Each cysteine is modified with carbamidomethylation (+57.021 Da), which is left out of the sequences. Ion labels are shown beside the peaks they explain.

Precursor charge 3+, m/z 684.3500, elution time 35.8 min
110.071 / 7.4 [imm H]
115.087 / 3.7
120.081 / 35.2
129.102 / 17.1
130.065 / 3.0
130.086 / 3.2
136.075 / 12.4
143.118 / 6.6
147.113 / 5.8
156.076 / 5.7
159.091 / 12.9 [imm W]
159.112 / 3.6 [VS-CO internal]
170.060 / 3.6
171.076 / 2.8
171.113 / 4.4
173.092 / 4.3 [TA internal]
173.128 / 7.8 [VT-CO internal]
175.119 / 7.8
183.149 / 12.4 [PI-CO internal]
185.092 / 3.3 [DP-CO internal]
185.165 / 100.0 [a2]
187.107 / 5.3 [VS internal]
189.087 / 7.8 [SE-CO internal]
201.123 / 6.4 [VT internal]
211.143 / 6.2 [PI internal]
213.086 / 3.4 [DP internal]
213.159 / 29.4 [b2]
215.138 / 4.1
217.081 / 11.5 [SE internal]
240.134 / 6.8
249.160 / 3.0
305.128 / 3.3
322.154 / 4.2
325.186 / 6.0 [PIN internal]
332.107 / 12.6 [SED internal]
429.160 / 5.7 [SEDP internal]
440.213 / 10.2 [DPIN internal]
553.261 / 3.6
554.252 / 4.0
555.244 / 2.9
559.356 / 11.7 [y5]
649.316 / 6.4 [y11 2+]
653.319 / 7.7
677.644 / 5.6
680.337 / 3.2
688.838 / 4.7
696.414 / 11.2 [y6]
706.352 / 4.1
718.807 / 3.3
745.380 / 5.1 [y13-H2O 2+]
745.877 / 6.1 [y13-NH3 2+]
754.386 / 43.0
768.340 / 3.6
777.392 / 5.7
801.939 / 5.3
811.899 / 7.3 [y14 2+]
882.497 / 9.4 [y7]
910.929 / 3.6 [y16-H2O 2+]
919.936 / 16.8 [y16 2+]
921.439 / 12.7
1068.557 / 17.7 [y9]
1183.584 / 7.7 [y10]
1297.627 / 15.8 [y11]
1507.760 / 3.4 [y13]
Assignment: LVSEDPINDGEWHRVTAL
Match confidence: 90%
Mods: none
Formula: C90H139N25O30
Theoretical neutral mass: 2050.0120 Da
Error: +7.9 ppm
Intensity explained: 61%
Bond coverage: 9 of 17
Protein match: Basement membrane-specific heparan sulfate proteoglycan core protein (HSPG2, P98160)
Residues: 4282-4299
Species: Homo sapiens
Neutral mass: 2050.028 Da
Order taken from the database: L1-V2, S3-E4, P6-I7, G10-E11, R14-L18

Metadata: The specimen is from Homo sapiens. Experimental condition: material: urine; clinical group: healthy; extract: protein fraction (ultrafiltration retentate, digested); fraction: fraction 6; method: LC-MS/MS, Q Exactive. Spectra were acquired by HCD fragmentation.